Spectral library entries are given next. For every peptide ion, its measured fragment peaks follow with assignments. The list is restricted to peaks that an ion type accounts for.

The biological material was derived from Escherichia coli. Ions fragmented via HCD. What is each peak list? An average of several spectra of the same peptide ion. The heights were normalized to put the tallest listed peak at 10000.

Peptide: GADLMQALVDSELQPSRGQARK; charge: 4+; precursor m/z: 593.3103
736.385 [10000] y13(2+)
678.871 [6377] y12(2+)
785.919 [6152] y14(2+)
450.262 [3833] y8(2+)
570.834 [3547] y10(2+)
877.980 [3398] y16(2+)
244.093 [3013] b3
842.463 [2830] y15(2+)
514.297 [1893] y9(2+)
635.356 [1611] y11(2+)
687.314 [1558] b7
727.876 [1472] y13-NH3(2+)
727.380 [1246] y13-H2O(2+)
331.143 [1232] internal MQA
882.492 [1163] y8-NH3
300.156 [1081] internal ADL
777.413 [1050] y14-NH3(2+)
329.184 [914] a4
869.466 [911] y16-NH3(2+)
800.398 [892] b8
933.495 [891] y17-NH3(2+)
488.217 [884] b5
357.177 [804] b4
776.915 [798] y14-H2O(2+)
Conf.: 99%

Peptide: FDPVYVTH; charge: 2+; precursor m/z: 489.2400
120.081 [10000] Imm-F
169.134 [4890] internal PV-CO
257.125 [3853] y2
519.257 [3552] y4
136.076 [3401] Imm-Y
156.077 [3271] y1
235.108 [2922] a2
618.324 [2390] y5
358.191 [2050] y6(2+)
173.129 [1877] internal VT-CO
197.128 [1851] internal PV
263.103 [1821] b2
360.193 [1142] internal PVY
715.379 [1117] y6
201.123 [1020] internal VT
239.114 [994] y2-H2O
356.194 [817] y3
183.112 [473] internal VT-H2O
459.262 [418] internal PVYV
213.085 [258] internal DP
364.188 [257] internal YVT
Conf.: 99%